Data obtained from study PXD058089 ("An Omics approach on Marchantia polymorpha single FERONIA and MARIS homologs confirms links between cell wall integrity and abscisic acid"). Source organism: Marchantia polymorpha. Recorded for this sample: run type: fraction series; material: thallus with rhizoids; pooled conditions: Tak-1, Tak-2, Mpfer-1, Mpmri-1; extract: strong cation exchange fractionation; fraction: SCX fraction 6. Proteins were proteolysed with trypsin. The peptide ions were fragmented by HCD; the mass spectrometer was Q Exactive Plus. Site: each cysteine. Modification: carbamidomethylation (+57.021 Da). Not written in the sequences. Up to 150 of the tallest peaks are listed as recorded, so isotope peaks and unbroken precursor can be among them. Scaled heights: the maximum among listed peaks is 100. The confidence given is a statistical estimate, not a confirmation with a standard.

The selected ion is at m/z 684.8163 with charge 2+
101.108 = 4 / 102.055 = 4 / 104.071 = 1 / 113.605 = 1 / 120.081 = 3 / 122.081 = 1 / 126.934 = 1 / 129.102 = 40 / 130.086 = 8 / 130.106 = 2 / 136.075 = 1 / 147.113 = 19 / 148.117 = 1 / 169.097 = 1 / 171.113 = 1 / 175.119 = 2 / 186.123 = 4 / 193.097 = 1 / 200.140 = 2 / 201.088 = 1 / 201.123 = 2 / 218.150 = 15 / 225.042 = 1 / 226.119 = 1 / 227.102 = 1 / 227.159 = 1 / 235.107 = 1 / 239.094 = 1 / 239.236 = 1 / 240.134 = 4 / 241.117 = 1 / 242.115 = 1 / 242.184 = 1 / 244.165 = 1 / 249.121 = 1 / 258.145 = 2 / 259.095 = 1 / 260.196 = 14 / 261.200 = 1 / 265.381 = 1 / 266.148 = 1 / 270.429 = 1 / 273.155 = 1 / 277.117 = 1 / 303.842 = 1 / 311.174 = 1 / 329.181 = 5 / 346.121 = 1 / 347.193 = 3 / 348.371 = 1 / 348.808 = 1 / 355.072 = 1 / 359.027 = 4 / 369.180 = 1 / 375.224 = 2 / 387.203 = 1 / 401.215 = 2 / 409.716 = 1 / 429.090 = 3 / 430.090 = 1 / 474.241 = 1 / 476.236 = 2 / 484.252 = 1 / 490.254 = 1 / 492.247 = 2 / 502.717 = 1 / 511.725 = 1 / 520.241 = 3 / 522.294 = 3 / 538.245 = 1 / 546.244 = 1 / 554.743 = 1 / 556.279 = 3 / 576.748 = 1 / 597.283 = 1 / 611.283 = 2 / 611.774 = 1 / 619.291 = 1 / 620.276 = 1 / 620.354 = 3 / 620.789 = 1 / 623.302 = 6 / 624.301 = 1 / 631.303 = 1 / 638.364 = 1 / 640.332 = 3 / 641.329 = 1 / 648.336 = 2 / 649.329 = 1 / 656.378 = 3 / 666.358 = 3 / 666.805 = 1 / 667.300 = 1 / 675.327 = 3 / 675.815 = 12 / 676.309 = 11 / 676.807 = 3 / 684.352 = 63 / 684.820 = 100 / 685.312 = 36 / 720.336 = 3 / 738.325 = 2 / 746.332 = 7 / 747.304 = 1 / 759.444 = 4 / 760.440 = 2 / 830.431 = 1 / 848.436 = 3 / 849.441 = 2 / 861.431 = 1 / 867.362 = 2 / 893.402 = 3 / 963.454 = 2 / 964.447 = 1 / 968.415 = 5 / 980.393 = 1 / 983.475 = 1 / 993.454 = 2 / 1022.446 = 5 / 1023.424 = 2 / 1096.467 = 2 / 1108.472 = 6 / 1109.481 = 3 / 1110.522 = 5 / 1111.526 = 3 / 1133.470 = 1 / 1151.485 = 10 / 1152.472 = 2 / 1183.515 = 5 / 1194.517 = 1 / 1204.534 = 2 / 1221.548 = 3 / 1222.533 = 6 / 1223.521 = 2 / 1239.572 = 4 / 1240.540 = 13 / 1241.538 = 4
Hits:
1. KGSGATEDFEEAK - 99%
Formula: C57H89N15O24; Backbone bonds with an ion: 12 of 12; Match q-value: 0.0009; Protein: Photosynthesis system II assembly factor Ycf48/Hcf136-like domain-containing protein (AXG93_2278s1110, A0A176WI58); Protein positions: 348-360; Organism: Marchantia polymorpha; Neutral mass: 1367.618 Da; Specificity: one end was not made by the enzyme
Fragment assignments:
p^2	684.82
y1-H2O	129.10
y1	147.11
y2	218.15
y12	1240.54
p-H2O^2	675.82
b11	1151.49
y1-NH3	130.09
b8	746.33
b12	1222.53
y5	623.30
b10	1022.45
y8	968.42
y3-H2O	329.18
y11	1183.52
immonium E	102.06
y12 M+1	1241.54
b2	186.12
a1	101.11
b9	893.40
y3	347.19
y9^2	520.24
immonium F	120.08
y1-H2O M+1	130.11
y10	1096.47
y2-H2O	200.14
y7	867.36
y6	738.33
y12-NH3	1223.52
y4	476.24
b12-H2O	1204.53
y2-NH3	201.12
b5	401.22
b12^2	611.77
b11-H2O	1133.47
y5 M+1	624.30
b3	273.16
b7	631.30
b10^2	511.73
b2-NH3	169.10
internal-EA	201.09
y1 M+1	148.12
b6-H2O	484.25
b10-H2O^2	502.72
internal-FE	277.12
internal-EE	259.10